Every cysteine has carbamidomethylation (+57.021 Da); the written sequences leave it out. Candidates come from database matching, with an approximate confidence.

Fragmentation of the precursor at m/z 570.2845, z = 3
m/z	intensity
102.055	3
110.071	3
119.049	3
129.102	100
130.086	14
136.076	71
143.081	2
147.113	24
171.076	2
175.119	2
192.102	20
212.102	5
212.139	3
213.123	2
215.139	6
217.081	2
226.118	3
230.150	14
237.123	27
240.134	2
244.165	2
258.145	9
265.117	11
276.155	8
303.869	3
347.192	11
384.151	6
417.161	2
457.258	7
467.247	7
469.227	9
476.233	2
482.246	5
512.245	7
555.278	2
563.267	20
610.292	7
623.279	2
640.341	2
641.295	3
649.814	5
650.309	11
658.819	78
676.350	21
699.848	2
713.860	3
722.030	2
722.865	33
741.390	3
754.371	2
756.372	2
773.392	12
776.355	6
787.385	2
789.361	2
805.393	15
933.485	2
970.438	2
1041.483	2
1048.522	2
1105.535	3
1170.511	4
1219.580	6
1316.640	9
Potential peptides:
  YTKPNGDKELSEAEK, 99%
Modifications: none; Elemental formula: C73H117N19O28; Error: +0.1 ppm; Intensity explained: 85%; Bond coverage: 14 of 14; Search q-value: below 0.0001; Taxon: Homo sapiens; Measured neutral mass: 1707.832 Da; Order taken from the database: none
Assignments: 129.10 -> y1-H2O, 658.82 -> y12(2+), 136.08 -> imm(Y), 722.87 -> y13(2+), 237.12 -> a2, 147.11 -> y1, 676.35 -> y6, 563.27 -> y5, 805.39 -> y7, 130.09 -> y1-NH3, 230.15 -> TK internal, 773.39 -> y14(2+), 347.19 -> y3, 265.12 -> b2, 650.31 -> y12-NH3(2+), 1316.64 -> y12, 258.15 -> y2-H2O, 276.16 -> y2, 512.25 -> PNGDK internal, 467.25 -> y8(2+), 610.29 -> y11(2+), 776.36 -> b7, 1219.58 -> y11, 384.15 -> PNGD internal, 482.25 -> y13(3+), 649.81 -> y12-H2O(2+), 212.10 -> PN internal, 212.14 -> TK-H2O internal, 102.06 -> imm(E), 1105.54 -> y10, 713.86 -> y13-H2O(2+), 933.49 -> y8, 1048.52 -> y9, 476.23 -> y4, 417.16 -> SEAE internal, 217.08 -> SE internal, 787.39 -> y7-H2O

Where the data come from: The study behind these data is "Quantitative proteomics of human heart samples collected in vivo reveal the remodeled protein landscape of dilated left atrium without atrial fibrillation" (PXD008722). The sample was taken from Homo sapiens. Sample details: material: right atrium biopsy; clinical group: mitral valve regurgitation; fraction: 6. The enzyme used for digestion was trypsin. The spectra come from Q Exactive, and fragmentation was by HCD.